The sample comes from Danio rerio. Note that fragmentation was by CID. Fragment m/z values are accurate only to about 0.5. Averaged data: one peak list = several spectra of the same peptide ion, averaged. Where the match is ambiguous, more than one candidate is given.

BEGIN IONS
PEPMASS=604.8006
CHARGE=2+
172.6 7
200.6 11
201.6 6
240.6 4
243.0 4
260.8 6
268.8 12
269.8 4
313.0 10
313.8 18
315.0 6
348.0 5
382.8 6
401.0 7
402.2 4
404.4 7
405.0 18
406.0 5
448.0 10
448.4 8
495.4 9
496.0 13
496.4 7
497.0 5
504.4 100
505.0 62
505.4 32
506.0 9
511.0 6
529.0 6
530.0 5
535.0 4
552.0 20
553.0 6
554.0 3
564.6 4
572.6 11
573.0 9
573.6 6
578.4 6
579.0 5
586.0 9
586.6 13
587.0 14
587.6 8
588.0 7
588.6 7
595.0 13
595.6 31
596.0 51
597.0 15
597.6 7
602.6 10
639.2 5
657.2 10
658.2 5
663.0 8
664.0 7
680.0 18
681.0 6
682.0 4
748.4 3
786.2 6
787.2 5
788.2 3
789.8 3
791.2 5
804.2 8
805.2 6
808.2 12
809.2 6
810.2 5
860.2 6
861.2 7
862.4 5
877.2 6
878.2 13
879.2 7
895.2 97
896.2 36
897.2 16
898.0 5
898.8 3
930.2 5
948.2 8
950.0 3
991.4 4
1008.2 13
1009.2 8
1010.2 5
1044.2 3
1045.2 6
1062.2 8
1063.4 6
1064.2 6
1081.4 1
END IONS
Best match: SIISQQM[+15.9949]GSNK (99%)
PTMs: oxidation on M7; Molecular formula: C48H85N15O19S; Bonds covered: 9 of 10
Peak annotations: 504.4 [y9^2]; 895.2 [y8]; 596.0 [precursor-18^2]; 896.2 [y8 M+1]; 552.0 [y5]; 405.0 [y4]; 680.0 [y6]; 1008.2 [y9]; 878.2 [y8-17]; 808.2 [y7]; 657.2 [b6]; 448.0 [y8^2]; 804.2 [b7]; 948.2 [b9]; 663.0 [y6-17]; 1009.2 [y9 M+1]; 1062.2 [b10]; 879.2 [y8-17 M+1]; 401.0 [b4]; 861.2 [b8]; 529.0 [b5]; 877.2 [y8-18]; 681.0 [y6 M+1]; 553.0 [y5 M+1]; 809.2 [y7 M+1]; 1045.2 [b10-17]; 511.0 [b5-18]; 786.2 [b7-18]; 348.0 [y3]; 791.2 [y7-17]; 930.2 [b9-18]; 406.0 [y4 M+1]; 639.2 [b6-18]; 658.2 [b6 M+1]; 535.0 [y5-17]; 243.0 [y2-18]; 1044.2 [b10-18]